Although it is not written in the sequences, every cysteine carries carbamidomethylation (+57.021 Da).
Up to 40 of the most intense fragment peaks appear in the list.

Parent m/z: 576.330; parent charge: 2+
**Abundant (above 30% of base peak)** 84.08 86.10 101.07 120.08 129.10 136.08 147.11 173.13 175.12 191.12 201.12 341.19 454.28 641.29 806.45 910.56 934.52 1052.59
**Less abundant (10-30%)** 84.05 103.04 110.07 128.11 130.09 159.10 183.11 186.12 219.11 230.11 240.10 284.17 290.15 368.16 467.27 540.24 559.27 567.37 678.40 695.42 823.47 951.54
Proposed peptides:
* VTQQQLIGHK | confident
Monoisotopic mass: 1150.6459 Da
Intensity explained: 58%
Observed mass: 1150.645 Da
Order taken from the database: none
Assigned peaks: y1-H2O = 129.10, y3 = 341.19, immonium L/I = 86.10, a2 = 173.13, y1 = 147.11, immonium Q = 101.07, immonium K-NH3 = 84.08, b2 = 201.12, y8-NH3 = 934.52, y9 = 1052.59, y4 = 454.28, y7-NH3 = 806.45, y7 = 823.47, int TQ = 230.11, y1-NH3 = 130.09, b2-H2O = 183.11, immonium H = 110.07, y2 = 284.17, y5 = 567.37, y6 = 695.42, immonium Q-NH3 = 84.05, y8 = 951.54, y6-NH3 = 678.40

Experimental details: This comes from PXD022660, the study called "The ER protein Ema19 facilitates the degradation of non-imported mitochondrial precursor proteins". The study covers Chlamydomonas reinhardtii and Saccharomyces cerevisiae. Yeast grown in full glucose medium, glass-bead lysis, GFP-Trap pull-down, on-bead trypsin digest, C18 stage tips; 30 cm C18 column, 90 min gradient, Q Exactive HF, data-dependent top15 HCD. Sample details: material: cell lysate; medium: full medium with 2% glucose; extract: GFP-Trap co-immunoprecipitation, on-bead tryptic digest. Proteins were cut into peptides with trypsin. The instrument in this experiment was Q Exactive HF. Where isotope peaks gave a fragment's charge, it was converted to its singly charged m/z.